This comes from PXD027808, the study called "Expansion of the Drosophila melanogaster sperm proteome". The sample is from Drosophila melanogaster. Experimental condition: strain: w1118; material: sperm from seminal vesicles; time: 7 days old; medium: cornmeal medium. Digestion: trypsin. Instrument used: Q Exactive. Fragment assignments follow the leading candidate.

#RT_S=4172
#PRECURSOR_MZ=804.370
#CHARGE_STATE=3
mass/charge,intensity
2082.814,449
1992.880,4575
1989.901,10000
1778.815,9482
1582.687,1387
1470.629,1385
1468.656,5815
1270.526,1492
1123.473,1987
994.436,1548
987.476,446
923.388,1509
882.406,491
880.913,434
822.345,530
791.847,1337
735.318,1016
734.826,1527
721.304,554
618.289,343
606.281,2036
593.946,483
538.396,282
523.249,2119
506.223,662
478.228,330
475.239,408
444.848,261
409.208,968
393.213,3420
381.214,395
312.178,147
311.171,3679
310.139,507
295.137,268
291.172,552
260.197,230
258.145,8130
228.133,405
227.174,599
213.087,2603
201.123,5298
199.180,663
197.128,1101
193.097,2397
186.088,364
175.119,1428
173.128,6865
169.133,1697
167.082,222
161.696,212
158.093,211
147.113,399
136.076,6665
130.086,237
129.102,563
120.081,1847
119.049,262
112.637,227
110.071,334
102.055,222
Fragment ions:
175.119 y1
312.178 y2
475.239 y3
606.281 y4
721.304 y5
822.345 y6
923.388 y7
994.436 y8
1123.473 y9
1468.656 y12
734.826 y12++
1582.687 y13
791.847 y13++
1778.815 y15
201.123 b2
258.145 b3
158.093 y1-NH3
295.137 y4-NH3++
880.913 y15-H2O++
173.128 a2
169.133 int PV-CO
197.128 int PV
213.087 int PD
310.139 int PDP
311.171 int PVN
409.208 int PDPV
523.249 int PDPVN
102.055 E immonium
110.071 H immonium
120.081 F immonium
136.076 Y immonium
Putative peptide: SLGYPDPVNPTFEATTDMYHR [99%]
Mods: none; Molecular formula: C107H155N27O35S; Theoretical neutral mass: 2410.0900 Da; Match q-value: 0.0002; Order taken from the database: S1-L2, Y4-D6, P7-V8, P10-F12